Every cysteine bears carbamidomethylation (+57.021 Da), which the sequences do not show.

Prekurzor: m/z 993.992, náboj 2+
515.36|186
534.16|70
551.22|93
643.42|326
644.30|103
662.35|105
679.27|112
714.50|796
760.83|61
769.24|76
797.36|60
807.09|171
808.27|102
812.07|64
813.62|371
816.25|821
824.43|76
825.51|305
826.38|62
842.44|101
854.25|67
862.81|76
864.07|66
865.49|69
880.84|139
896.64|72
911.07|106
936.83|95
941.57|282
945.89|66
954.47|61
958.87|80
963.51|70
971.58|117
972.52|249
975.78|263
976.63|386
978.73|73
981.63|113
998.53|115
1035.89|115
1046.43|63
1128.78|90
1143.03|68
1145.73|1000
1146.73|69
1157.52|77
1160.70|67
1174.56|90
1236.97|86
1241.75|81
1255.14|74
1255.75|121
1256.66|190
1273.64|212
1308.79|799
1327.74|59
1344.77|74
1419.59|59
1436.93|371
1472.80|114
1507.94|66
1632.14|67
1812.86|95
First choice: YSDNAQYFGQVAQNLIR (firm)
Modified residues: none | Share of listed intensity explained: 66% | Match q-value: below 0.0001 | Order not fixed by the main ion series: Y1-N4, N14-I16
Identified fragments: y4 = 515.36 | b5-NH3 = 534.16 | b5 = 551.22 | y5 = 643.42 | y5 M+1 = 644.30 | b6-NH3 = 662.35 | b6 = 679.27 | y6 = 714.50 | y7 = 813.62 | b7-H2O = 824.43 | b7-NH3 = 825.51 | b7-NH3 M+1 = 826.38 | b7 = 842.44 | y8 = 941.57 | b8-H2O = 971.58 | b8-NH3 = 972.52 | y9-NH3 = 981.63 | y9 = 998.53 | b9 = 1046.43 | y10-NH3 = 1128.78 | y10 = 1145.73 | y10 M+1 = 1146.73 | b10-NH3 = 1157.52 | b10 = 1174.56 | b11-H2O = 1255.75 | b11-NH3 = 1256.66 | b11 = 1273.64 | y11 = 1308.79 | b12-NH3 = 1327.74 | b12 = 1344.77 | y12 = 1436.93 | b13 = 1472.80 | y13 = 1507.94 | b16 = 1812.86

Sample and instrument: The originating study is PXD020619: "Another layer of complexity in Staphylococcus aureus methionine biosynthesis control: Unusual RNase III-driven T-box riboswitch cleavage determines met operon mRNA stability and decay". Sample species: Staphylococcus aureus subsp. aureus str. Newman. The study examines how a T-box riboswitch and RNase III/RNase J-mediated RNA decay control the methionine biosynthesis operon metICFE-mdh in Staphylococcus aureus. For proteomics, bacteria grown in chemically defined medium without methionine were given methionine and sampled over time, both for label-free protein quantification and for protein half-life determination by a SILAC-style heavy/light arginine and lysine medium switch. Digested with trypsin. Ion dissociation was performed by CID. Fragment masses are of low resolution, good to about 0.5 m/z.